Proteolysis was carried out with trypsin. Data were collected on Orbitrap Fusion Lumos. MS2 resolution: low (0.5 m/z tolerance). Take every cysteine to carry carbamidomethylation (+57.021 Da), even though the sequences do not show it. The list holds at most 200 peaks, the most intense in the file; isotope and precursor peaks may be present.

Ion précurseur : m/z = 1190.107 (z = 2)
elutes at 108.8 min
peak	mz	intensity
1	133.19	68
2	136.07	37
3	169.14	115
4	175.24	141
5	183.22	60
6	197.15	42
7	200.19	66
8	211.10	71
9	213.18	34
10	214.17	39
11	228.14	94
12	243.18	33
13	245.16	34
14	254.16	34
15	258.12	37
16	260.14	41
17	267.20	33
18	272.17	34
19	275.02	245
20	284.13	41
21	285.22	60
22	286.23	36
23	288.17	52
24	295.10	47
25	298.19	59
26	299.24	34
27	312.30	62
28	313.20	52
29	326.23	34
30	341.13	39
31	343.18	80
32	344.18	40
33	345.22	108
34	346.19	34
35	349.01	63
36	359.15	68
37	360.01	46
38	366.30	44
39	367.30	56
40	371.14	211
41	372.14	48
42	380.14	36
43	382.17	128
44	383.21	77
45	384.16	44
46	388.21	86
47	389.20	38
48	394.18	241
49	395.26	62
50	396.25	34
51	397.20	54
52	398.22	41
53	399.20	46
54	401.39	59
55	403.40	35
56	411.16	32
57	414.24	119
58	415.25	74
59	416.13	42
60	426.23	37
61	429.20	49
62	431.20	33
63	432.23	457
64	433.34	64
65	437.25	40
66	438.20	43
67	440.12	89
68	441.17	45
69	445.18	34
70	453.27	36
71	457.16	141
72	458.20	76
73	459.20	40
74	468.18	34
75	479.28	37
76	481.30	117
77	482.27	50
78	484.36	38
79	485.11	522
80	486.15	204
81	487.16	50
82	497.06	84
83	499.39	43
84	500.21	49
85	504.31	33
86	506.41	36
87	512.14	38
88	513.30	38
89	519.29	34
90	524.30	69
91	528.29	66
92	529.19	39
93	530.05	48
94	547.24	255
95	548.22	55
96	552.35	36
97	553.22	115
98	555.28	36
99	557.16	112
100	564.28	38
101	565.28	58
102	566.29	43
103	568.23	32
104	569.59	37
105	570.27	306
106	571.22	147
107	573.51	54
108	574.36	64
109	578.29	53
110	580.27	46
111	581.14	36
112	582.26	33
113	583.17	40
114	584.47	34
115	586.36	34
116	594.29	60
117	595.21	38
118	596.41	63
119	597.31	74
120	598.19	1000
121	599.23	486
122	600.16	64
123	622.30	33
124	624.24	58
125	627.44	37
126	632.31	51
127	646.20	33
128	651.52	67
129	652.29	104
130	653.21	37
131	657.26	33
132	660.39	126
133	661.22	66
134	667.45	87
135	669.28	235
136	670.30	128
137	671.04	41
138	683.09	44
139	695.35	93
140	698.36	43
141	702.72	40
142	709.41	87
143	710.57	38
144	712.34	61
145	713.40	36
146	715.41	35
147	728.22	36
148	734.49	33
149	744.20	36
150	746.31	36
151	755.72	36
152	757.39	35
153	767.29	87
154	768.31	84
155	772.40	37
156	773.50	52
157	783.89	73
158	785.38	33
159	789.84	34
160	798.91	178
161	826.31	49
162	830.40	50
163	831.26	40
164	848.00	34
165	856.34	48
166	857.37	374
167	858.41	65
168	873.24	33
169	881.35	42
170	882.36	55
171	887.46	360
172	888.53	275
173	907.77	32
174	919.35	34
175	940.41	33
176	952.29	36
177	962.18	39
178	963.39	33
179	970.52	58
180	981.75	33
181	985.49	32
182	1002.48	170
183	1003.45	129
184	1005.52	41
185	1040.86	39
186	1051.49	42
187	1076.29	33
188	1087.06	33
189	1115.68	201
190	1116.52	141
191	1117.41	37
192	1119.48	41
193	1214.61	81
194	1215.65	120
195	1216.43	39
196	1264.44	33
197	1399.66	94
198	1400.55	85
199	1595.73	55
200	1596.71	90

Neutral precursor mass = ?
The m/z less the proton mass (1.00728), all multiplied by 2, is 2378.199 Da.

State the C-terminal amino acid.
R (arginine).

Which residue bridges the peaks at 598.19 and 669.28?
A gap of 71.09 fits alanine (A), residue mass 71.04.

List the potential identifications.
[-17.0265]-QVCNLADPVGQVIDGGLLDSGLR, 99%

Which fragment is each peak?
598.19  b5
485.11  b4
599.23  b5 13C
432.23  y4
887.46  y9
570.27  a5
547.24  y5
669.28  b6
371.14  b3
486.15  b4 13C
1115.68  y11
798.91  y16++
1002.48  y10
457.16  a4
175.24  y1
1116.52  y11 13C
1003.45  y10 13C
670.30  b6 13C
660.39  y6
414.24  y4-H2O
345.22  y3
652.29  b6-NH3
1399.66  y14
767.29  b7-NH3
1400.55  y14 13C
1214.61  y12
343.18  a3
211.10  b2
661.22  y6 13C
433.34  y4 13C
548.22  y5 13C
773.50  y7
288.17  y2
830.40  y8
372.14  b3 13C
580.27  b5-H2O
881.35  b8
653.21  b6-NH3 13C
468.18  b4-NH3
985.49  y10-NH3

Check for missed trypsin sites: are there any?
No missed sites.

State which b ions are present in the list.
b2, b3, b4, b5, b6 and b8.

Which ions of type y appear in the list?
y1, y2, y3, y4, y5, y6, y7, y8, y9, y10, y11, y12, y14 and y16.